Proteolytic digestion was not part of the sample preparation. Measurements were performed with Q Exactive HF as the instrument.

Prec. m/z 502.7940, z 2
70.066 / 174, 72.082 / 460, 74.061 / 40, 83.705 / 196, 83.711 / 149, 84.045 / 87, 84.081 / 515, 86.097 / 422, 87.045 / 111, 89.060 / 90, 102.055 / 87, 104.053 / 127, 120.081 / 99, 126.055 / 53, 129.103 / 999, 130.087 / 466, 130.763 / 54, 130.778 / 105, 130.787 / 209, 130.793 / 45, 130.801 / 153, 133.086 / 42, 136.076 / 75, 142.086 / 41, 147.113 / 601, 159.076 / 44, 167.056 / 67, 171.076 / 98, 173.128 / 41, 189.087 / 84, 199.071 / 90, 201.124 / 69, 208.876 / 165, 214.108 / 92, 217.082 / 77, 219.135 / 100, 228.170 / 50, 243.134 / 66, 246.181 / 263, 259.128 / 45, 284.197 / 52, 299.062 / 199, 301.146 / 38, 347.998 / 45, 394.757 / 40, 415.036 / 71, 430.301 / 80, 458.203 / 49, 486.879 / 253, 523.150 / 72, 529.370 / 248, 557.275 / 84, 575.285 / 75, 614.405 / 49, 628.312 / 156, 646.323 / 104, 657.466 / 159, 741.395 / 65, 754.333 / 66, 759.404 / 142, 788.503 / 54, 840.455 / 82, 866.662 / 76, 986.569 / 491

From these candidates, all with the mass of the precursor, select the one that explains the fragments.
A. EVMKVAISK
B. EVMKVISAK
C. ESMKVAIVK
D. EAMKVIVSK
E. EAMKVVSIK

Option C.

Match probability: 99%
What each peak is:
immonium V 72.082
immonium E-H2O 84.045
immonium K-NH3 84.081
immonium L/I 86.097
a1 102.055
immonium M 104.053
y1-H2O 129.103
y1-NH3 130.087
y1 147.113
a2 189.087
b2-H2O 199.071
b2 217.082
y2-H2O 228.170
y2 246.181
internal-VAI 284.197
y7²⁺ 394.757
y4 430.301
b4-H2O 458.203
y5 529.370
b5-H2O 557.275
b5 575.285
b6-H2O 628.312
b6 646.323
y6 657.466
b7-H2O 741.395
b7 759.404
y7 788.503